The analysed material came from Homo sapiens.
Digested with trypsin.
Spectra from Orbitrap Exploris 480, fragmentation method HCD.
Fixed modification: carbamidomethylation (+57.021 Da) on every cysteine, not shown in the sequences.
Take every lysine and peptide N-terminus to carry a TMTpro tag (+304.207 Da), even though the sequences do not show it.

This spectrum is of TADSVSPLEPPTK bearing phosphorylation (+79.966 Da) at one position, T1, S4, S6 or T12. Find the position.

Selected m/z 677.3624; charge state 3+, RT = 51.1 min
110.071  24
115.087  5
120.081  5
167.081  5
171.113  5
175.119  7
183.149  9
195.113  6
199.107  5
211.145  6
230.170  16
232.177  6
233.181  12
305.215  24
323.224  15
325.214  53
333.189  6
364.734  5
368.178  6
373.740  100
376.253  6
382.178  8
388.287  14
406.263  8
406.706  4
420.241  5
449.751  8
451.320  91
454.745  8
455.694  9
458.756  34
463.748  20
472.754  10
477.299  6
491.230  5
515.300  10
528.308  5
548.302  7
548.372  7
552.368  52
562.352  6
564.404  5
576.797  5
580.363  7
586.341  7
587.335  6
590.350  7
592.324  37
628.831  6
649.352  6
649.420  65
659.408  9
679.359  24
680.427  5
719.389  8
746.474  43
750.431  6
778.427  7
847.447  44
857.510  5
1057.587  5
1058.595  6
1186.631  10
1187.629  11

The modification is located at S6, i.e. TADSVS[+79.9663]PLEPPTK. It is S6, and not S4, that fits b4 at 679.359 and b5 at 778.427. Localization to S6 is in line with b1 at 406.263, b3 at 592.324 and b4 at 679.359; localization to T1 is not. What is seen for y3(2+) at 325.214, y4(2+) at 373.740 and y3 at 649.420 fits S6 and does not fit T12.

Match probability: 0.99
Annotated peaks: internal-PT-28 (171.113), internal-PL-28 (183.149), internal-PP (195.113), internal-PT (199.107), internal-PL (211.145), intact tag (305.215), y3(2+) (325.214), y4-18(2+) (364.734), y4(2+) (373.740), b1 (406.263), y1 (451.320), b2 (477.299), y2 (552.368), b3 (592.324), y3 (649.420), b4 (679.359), y4 (746.474), a5 (750.431), b5 (778.427), b6-98 (847.447), y5-18 (857.510), b8-98 (1057.587), b8-98 isotope (1058.595), b9-98 (1186.631), b9-98 isotope (1187.629)